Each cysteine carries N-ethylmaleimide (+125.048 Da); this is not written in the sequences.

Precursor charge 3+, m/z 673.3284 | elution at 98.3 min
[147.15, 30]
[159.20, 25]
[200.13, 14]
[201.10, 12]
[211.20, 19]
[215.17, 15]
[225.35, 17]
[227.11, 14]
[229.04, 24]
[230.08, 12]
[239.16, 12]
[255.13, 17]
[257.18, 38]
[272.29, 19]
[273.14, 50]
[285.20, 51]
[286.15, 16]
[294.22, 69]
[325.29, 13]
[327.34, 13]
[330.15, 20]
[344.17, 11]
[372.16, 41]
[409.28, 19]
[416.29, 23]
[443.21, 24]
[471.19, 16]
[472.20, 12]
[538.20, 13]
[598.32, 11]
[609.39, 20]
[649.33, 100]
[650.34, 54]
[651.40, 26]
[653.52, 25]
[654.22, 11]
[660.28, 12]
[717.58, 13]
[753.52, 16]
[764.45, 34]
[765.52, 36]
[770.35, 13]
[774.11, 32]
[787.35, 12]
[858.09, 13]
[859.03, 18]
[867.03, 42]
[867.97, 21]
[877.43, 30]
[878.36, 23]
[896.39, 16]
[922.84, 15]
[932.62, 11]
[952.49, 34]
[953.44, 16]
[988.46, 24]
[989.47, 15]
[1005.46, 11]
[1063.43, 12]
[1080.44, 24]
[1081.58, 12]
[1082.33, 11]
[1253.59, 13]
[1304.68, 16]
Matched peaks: 147.15 y1 +K; 649.33 y6; 325.29 y6²⁺; 764.45 y7 +D; 877.43 y8 +I; 1005.46 y9 +Q; 273.14 b2 +(ac)-DD; 372.16 b3 +V; 443.21 b4 +A; 787.35 b7 +QTD; 988.46 y9-NH3; 255.13 b2-H2O; 654.22 b6-H2O; 770.35 b7-NH3; 344.17 a3; 650.34 y6+i; 989.47 y9-NH3+i
Ranked matches:
- (ac)-DDVAQTDLLQIDPNFGSK | probable
Modifications: acetylation on the N-terminus; Molecular formula: C87H136N22O33; Calculated monoisotopic mass: 2016.9640 Da; Bonds covered: 9 of 17; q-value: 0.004; Observed mass: 2016.963 Da; Order not shown by the fragments: D1-D2, Q5-D7, P13-S17

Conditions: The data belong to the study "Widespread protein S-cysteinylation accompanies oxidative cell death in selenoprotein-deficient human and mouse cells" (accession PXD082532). Species in the dataset: Homo sapiens and Mus musculus. Experimental condition: extract: in-gel tryptic digest. Proteins were proteolysed with trypsin. The measurements used Orbitrap Fusion Lumos as the mass spectrometer and HCD for fragmentation. Fragment masses are of low resolution, good to about 0.5 m/z.